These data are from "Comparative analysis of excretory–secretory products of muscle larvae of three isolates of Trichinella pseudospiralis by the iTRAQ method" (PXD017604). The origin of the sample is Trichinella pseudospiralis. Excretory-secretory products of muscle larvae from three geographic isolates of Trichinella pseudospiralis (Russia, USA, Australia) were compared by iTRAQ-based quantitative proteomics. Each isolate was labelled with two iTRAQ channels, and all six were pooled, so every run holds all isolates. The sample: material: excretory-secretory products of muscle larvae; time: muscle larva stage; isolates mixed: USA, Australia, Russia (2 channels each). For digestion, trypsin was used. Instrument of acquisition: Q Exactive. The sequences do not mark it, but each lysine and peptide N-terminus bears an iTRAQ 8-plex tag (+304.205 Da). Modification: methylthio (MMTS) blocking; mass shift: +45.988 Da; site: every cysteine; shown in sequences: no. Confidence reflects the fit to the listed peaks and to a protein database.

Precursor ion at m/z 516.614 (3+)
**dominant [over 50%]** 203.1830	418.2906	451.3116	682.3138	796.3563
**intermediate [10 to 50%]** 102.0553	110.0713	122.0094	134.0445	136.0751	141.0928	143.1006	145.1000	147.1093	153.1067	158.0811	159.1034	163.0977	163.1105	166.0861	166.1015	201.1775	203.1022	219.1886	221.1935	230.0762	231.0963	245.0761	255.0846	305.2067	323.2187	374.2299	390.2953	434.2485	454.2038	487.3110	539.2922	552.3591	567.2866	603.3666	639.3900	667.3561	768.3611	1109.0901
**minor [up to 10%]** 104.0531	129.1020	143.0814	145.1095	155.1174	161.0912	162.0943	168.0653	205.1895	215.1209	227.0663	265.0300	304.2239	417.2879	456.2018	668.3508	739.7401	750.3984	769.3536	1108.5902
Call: LCDNLSTK
Confidence in the match: near certain
Also possible: none
Modified residues: only the fixed ones | Molecular formula: C51[13C]14H114N16[15N]2O20S2 | Calculated monoisotopic mass: 1546.8309 Da | Intensity explained: 39% | Source protein: Vitamin D-binding protein (GC, Q3MHN5) | Protein positions: 284-291 | Taxon: Bos taurus | Precursor neutral mass: 1546.820 Da | Residues the ladder does not order: none
Fragment assignments: y1 at 451.3116, y2 at 552.3591, y3 at 639.3900, b1 at 418.2906, b2 at 567.2866, b3 at 682.3138, b4 at 796.3563, a1 at 390.2953, a2 at 539.2922, a4 at 768.3611, intact tag at 305.2067